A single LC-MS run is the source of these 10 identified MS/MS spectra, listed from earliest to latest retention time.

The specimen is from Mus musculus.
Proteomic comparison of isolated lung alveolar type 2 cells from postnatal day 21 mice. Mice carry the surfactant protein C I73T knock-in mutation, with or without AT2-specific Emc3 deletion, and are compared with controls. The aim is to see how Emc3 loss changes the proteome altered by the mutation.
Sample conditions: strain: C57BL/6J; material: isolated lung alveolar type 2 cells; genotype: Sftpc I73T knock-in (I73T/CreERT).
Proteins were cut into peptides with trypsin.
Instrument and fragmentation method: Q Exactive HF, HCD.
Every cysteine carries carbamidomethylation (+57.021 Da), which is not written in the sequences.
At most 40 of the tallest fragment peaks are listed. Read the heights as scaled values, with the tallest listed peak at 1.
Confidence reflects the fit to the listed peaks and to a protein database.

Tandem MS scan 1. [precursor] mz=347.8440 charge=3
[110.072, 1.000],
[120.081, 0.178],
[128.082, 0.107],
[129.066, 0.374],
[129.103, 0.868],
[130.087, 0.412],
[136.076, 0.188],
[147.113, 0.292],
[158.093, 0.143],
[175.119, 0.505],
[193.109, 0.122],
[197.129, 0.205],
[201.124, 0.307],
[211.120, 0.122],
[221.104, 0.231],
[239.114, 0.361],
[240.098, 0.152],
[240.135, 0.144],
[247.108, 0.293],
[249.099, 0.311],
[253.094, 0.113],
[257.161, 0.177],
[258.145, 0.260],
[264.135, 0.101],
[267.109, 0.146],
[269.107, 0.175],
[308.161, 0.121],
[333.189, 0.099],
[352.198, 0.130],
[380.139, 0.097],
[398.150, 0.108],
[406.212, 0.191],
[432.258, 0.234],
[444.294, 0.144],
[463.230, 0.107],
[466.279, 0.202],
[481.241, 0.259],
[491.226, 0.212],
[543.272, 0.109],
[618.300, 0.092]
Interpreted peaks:
| m/z | ion |
|---|---|
| 147.113 | y1 |
| 406.212 | y3 |
| 543.272 | y4 |
| 129.103 | y1-H2O |
| 130.087 | y1-NH3 |
| 257.161 | y2-H2O |
| 258.145 | y2-NH3 |
| 239.114 | b2-H2O |
| 240.098 | b2-NH3 |
| 352.198 | b3-H2O |
| 481.241 | b4-H2O |
| 618.300 | b5-H2O |
| 380.139 | int EHM-H2O |
| 398.150 | int EHM |
| 110.072 | immonium H |
Candidate sequences:
1. QQLEHMQK	strong
Modifications: none | Order not shown by the fragments: Q1-E4, M6-Q7

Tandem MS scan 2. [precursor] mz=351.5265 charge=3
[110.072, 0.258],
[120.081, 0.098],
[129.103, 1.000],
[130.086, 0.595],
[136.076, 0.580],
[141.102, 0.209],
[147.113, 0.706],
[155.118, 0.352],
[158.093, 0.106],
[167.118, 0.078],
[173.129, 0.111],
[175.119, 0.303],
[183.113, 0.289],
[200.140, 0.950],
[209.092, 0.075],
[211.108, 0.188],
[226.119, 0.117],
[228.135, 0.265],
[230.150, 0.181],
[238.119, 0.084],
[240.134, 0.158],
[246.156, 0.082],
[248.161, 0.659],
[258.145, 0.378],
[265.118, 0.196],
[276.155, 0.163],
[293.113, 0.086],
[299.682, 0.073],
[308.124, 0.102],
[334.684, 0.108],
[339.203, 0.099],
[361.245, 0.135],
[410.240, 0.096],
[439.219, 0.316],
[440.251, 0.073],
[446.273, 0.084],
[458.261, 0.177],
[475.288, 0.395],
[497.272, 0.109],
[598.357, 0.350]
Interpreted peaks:
| m/z | ion |
|---|---|
| 147.113 | y1 |
| 276.155 | y2 |
| 439.219 | y3 |
| 258.145 | b5++ |
| 129.103 | y1-H2O |
| 130.086 | y1-NH3 |
| 211.108 | y3-H2O++ |
| 226.119 | b2-H2O |
| 339.203 | b3-H2O |
| 497.272 | b5-H2O |
| 136.076 | immonium Y |
Candidate sequences:
1. DKLGTVYEK	very strong
Modifications: none | Order not shown by the fragments: D1-T5

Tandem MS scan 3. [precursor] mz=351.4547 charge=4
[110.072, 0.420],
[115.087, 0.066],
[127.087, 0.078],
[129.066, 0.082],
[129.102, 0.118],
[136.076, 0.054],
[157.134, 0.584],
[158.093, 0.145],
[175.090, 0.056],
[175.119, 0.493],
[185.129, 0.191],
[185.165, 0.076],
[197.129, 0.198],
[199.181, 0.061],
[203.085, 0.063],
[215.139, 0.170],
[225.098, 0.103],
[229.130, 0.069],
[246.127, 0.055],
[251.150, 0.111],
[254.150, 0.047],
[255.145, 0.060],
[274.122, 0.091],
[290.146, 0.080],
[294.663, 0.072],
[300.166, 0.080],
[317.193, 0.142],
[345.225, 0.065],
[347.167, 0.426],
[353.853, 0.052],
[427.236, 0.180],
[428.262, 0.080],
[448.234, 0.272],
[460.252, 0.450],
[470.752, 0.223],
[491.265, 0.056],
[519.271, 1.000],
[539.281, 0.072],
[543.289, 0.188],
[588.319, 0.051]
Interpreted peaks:
| m/z | ion |
|---|---|
| 175.119 | y1 |
| 543.289 | y5 |
| 427.236 | y8++ |
| 470.752 | y9++ |
| 539.281 | y10++ |
| 158.093 | y1-NH3 |
| 255.145 | y2-NH3 |
| 185.165 | a2 |
| 110.072 | immonium H |
Candidate sequences:
1. VLLHSPGRPSSPR	strong
Modifications: none | Order not shown by the fragments: V1-L3, P6-R8, P9-P12

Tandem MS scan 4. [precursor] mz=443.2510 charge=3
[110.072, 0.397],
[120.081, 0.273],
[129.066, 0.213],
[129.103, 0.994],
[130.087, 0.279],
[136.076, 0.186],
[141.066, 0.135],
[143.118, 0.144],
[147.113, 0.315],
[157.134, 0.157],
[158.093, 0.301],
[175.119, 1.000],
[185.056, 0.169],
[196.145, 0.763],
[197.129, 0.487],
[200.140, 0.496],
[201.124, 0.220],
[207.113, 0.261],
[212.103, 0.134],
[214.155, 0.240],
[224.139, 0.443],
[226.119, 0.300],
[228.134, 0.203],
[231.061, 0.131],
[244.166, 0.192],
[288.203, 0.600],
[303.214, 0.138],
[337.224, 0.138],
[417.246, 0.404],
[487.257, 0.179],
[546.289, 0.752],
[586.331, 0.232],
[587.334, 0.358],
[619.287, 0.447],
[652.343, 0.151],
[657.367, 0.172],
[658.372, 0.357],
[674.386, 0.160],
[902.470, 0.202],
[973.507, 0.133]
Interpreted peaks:
| m/z | ion |
|---|---|
| 175.119 | y1 |
| 288.203 | y2 |
| 417.246 | y3 |
| 546.289 | y4 |
| 674.386 | y5 |
| 902.470 | y8 |
| 973.507 | y9 |
| 487.257 | y9++ |
| 158.093 | y1-NH3 |
| 224.139 | b2-H2O |
| 337.224 | b3-H2O |
| 214.155 | a2 |
Candidate sequences:
1. QLIAGGNKEELR	very strong
Modifications: none | Order not shown by the fragments: Q1-I3, G5-N7

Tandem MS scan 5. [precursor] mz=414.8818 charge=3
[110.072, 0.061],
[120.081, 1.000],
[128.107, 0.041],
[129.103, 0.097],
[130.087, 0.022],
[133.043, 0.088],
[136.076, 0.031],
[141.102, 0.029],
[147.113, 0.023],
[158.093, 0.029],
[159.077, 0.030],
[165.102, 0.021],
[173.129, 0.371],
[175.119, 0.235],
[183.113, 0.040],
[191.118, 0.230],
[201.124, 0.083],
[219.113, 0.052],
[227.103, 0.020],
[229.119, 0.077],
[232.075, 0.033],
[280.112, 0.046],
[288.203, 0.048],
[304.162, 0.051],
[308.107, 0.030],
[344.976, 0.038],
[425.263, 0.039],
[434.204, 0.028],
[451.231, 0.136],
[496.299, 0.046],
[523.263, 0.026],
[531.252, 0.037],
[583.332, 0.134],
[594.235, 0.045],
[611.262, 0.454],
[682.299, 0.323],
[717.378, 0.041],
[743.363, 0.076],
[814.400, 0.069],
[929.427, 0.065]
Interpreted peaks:
| m/z | ion |
|---|---|
| 175.119 | y1 |
| 288.203 | y2 |
| 425.263 | y3 |
| 496.299 | y4 |
| 583.332 | y5 |
| 743.363 | y6 |
| 814.400 | y7 |
| 929.427 | y8 |
| 201.124 | b2 |
| 158.093 | y1-NH3 |
| 183.113 | b2-H2O |
| 173.129 | a2 |
| 110.072 | immonium H |
| 133.043 | immonium C(cam) |
Candidate sequences:
1. TVLDACSAHIR	very strong
Modifications: only the fixed ones | Order not shown by the fragments: T1-V2

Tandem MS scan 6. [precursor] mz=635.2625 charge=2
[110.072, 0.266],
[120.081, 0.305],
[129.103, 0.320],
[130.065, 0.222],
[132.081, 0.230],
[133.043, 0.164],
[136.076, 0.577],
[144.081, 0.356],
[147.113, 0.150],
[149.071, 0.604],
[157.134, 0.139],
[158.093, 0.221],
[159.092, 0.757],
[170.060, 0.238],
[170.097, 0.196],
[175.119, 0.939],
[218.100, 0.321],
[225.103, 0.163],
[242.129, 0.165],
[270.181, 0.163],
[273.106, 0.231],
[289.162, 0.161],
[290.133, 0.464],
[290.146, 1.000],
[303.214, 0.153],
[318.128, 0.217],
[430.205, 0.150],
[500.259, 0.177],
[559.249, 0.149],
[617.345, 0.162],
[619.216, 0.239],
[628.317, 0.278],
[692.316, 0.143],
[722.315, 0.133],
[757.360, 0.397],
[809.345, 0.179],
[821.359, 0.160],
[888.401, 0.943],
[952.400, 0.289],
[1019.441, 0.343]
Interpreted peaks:
| m/z | ion |
|---|---|
| 175.119 | y1 |
| 289.162 | y2 |
| 692.316 | y5 |
| 821.359 | y6 |
| 952.400 | y7 |
| 318.128 | b2 |
| 158.093 | y1-NH3 |
| 500.259 | y4-CH4SO |
| 628.317 | y5-CH4SO |
| 757.360 | y6-CH4SO |
| 888.401 | y7-CH4SO |
| 1019.441 | y8-CH4SO |
| 290.133 | a2 |
| 159.092 | immonium W |
Candidate sequences:
1. WMMEQQM(+15.99)NR	very strong
Modifications: oxidation on M7 | Order not shown by the fragments: W1-M2, Q5-M7

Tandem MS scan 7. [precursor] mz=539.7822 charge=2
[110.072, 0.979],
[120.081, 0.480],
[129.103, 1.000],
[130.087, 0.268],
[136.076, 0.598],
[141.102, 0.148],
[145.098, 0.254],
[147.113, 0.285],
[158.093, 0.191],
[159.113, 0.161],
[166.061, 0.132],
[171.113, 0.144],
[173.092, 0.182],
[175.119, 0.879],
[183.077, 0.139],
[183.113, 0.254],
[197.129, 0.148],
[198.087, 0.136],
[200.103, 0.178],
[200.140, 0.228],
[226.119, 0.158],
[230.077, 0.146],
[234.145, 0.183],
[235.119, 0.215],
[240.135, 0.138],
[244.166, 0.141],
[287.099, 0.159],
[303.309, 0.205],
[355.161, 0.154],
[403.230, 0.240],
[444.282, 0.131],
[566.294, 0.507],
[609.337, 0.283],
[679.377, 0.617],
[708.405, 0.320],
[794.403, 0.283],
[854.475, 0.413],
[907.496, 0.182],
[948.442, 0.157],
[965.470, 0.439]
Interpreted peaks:
| m/z | ion |
|---|---|
| 175.119 | y1 |
| 403.230 | y3 |
| 566.294 | y4 |
| 679.377 | y5 |
| 794.403 | y6 |
| 965.470 | y8 |
| 171.113 | b2 |
| 158.093 | y1-NH3 |
| 948.442 | y8-NH3 |
| 287.099 | int GND |
| 136.076 | immonium Y |
Candidate sequences:
1. LGNDLYVER	very strong
Modifications: none | Order not shown by the fragments: V7-E8

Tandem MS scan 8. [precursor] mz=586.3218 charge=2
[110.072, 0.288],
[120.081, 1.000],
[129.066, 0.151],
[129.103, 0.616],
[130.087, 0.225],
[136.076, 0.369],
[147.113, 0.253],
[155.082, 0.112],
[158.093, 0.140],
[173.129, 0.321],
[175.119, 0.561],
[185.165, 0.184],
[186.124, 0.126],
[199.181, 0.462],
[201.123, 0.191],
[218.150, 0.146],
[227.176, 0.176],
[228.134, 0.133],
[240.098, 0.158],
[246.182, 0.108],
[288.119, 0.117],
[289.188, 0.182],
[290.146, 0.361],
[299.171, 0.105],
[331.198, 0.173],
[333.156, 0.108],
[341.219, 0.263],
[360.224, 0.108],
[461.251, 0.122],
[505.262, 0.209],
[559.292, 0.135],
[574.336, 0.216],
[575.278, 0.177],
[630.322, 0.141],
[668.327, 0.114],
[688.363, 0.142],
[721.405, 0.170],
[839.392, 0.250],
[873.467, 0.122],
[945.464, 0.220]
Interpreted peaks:
| m/z | ion |
|---|---|
| 175.119 | y1 |
| 290.146 | y2 |
| 575.278 | y5 |
| 688.363 | y6 |
| 945.464 | y8 |
| 227.176 | b2 |
| 158.093 | y1-NH3 |
| 199.181 | a2 |
| 299.171 | int QLG |
Candidate sequences:
1. LIEQLGLDDR	very strong
Modifications: none | Order not shown by the fragments: E3-Q4, G6-D8
Probably co-isolated: KFNALFAQGNYSEAAK, 3+, precursor 586.97. Ions: y1 147.113, y2 218.150, y3 289.188, b4 461.251, y5 505.262, b5 574.336, y6 668.327, b6 721.405, y8 839.392

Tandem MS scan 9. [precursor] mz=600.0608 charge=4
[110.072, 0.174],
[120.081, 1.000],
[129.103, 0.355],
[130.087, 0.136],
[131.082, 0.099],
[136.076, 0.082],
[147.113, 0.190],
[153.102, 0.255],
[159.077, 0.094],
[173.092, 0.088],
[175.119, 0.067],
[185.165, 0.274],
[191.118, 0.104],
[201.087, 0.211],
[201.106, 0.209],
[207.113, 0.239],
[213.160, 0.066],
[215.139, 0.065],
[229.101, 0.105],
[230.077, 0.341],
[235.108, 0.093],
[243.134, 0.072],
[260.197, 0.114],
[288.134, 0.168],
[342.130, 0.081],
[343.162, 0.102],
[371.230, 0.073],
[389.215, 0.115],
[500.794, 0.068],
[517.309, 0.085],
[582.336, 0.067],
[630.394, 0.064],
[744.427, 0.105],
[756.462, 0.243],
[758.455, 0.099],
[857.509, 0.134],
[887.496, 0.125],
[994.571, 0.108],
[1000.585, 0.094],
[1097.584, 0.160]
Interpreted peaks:
| m/z | ion |
|---|---|
| 147.113 | y1 |
| 260.197 | y2 |
| 744.427 | y6 |
| 857.509 | y7 |
| 994.571 | y8 |
| 159.077 | b2 |
| 129.103 | y1-H2O |
| 130.087 | y1-NH3 |
| 371.230 | y3-NH3 |
| 288.134 | b3-H2O |
| 131.082 | a2 |
| 110.072 | immonium H |
| 120.081 | immonium F |
Candidate sequences:
1. ASFAPMEDKLNQAHLEVQQLK	strong
Modifications: none | Order not shown by the fragments: A1-S2, F3-A13, E16-Q19

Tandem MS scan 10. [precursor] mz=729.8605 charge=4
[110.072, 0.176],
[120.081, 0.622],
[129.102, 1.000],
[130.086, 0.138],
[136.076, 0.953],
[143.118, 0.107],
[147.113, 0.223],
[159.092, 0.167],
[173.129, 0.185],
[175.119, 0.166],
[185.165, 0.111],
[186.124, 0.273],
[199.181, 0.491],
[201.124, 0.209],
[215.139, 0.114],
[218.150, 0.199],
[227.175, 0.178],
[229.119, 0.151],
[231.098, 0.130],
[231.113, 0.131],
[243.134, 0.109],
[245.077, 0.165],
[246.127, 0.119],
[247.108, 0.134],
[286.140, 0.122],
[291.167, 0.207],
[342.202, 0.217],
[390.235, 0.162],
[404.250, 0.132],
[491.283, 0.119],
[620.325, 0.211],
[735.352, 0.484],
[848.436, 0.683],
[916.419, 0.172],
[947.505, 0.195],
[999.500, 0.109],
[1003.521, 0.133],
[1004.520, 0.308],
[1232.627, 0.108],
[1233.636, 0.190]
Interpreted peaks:
| m/z | ion |
|---|---|
| 147.113 | y1 |
| 218.150 | y2 |
| 404.250 | y4 |
| 491.283 | y5 |
| 620.325 | y6 |
| 735.352 | y7 |
| 848.436 | y8 |
| 947.505 | y9 |
| 186.124 | b2 |
| 129.102 | y1-H2O |
| 130.086 | y1-NH3 |
| 201.124 | y2-NH3 |
| 229.119 | int LD |
| 231.098 | int TE |
| 245.077 | int DE |
| 110.072 | immonium H |
| 120.081 | immonium F |
| 136.076 | immonium Y |
Candidate sequences:
1. GKPVQHFMNTSTFTEYTVLDESSVAK	strong
Modifications: none | Order not shown by the fragments: G1-K2, P3-T17, S23-V24